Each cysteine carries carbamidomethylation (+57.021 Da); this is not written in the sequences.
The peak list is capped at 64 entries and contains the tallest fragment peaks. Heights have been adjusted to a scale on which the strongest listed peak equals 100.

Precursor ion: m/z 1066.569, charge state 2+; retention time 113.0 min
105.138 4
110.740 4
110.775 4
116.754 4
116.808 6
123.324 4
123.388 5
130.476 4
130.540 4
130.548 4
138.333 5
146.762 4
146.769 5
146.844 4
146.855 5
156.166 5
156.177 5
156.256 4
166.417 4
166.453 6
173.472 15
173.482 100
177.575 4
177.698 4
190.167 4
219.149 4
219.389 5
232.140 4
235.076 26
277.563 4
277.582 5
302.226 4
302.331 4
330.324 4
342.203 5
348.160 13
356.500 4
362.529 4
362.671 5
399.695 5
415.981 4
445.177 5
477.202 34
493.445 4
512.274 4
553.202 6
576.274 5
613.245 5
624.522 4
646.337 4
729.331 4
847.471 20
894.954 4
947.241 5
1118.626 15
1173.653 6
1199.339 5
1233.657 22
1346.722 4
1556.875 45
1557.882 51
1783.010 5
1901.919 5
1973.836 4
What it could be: {"SM[Oxidation]IEVPLIDGTLPYEILGR": "confident"}
PTMs: oxidation on M2; Calculated monoisotopic mass: 2131.1235 Da; Intensity explained: 43%; Protein match: Small ribosomal subunit protein uS5 (rpsE, Q72CG3); Measured neutral mass: 2131.123 Da; Order taken from the database: S1-M2, P6-L7, G10-L12, P13-L17, G18-R19
Fragment assignments:
232.14	y2
235.08	b2
342.20	internal IEV
348.16	b3
477.20	b4
512.27	b5-CH4SO
576.27	b5
847.47	y7
1118.63	y10
1233.66	y11
1346.72	y12
1556.88	y14
1557.88	y14 M+1

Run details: Origin (species): Nitratidesulfovibrio vulgaris str. Hildenborough. Digested with trypsin. Spectra were acquired by HCD fragmentation; the instrument was Orbitrap Fusion.